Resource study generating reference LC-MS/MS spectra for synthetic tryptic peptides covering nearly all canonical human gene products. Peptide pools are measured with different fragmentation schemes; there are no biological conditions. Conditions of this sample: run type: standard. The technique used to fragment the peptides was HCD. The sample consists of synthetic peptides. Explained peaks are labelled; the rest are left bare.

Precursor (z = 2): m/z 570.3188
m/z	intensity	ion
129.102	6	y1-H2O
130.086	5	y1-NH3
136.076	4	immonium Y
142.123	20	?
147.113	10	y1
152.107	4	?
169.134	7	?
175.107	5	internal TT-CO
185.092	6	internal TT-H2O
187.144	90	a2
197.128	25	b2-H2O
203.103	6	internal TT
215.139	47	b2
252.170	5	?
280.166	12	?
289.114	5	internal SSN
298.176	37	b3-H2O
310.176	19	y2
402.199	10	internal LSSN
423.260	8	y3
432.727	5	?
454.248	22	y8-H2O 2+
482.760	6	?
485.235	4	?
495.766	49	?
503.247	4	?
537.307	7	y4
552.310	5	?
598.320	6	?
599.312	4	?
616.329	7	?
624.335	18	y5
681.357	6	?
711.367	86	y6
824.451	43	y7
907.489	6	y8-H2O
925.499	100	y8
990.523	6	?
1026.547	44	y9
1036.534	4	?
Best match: ITTLSSNLYK
Confidence: 99%
Calculated monoisotopic mass: 1138.6234 Da | Precursor error: -0.3 ppm | Bonds covered: 9 of 9